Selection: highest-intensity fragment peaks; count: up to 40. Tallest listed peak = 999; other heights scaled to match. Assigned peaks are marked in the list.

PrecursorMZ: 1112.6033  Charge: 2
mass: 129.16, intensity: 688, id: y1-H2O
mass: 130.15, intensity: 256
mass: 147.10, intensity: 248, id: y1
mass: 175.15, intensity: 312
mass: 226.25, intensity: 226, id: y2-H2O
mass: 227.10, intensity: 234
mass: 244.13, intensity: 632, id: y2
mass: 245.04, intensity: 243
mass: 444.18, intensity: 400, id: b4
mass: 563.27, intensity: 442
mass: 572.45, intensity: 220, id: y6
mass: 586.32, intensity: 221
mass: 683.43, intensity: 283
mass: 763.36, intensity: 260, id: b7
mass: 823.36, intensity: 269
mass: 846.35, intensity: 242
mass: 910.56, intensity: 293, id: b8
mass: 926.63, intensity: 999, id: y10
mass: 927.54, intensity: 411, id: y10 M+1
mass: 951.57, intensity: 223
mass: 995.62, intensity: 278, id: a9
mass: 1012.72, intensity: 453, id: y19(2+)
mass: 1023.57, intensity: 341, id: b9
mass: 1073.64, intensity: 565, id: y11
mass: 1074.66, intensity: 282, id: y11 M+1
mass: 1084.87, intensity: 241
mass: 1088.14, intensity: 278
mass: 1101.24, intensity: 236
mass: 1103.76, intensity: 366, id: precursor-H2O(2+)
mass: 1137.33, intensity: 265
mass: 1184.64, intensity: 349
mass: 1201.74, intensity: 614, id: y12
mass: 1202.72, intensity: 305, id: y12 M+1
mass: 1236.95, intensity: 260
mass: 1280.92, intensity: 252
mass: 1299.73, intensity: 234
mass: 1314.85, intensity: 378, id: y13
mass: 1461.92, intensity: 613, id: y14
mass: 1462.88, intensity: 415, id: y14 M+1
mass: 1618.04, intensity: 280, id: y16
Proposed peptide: SIKDYGVFIQFPSGLSGLAPK (very strong, 99%)
PTMs: none; Explained intensity: 66%; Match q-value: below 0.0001; Order not shown by the fragments: S1-I2, K3-D4, G6-V7, P12-L15, S16-A19

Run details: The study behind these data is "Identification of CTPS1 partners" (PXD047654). Species of origin: Homo sapiens. The study asks which proteins associate with the CTP synthetase CTPS1. GFP-tagged CTPS1 or GFP alone was stably expressed in CTPS1-knockout HEK293T cells and pulled down with anti-GFP beads for interactor identification by LC-MS/MS, with four independent samples per bait. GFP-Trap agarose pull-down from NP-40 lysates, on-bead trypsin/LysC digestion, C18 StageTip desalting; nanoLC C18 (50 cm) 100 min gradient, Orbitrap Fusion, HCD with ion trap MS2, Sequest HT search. Sample details: strain: HEK293T; material: cells; extract: GFP-Trap immunoprecipitate, on-bead tryptic digest. Enzyme: trypsin. Instrument and fragmentation method: Orbitrap Fusion, HCD. The fragment scans are low resolution (about ±0.5 m/z).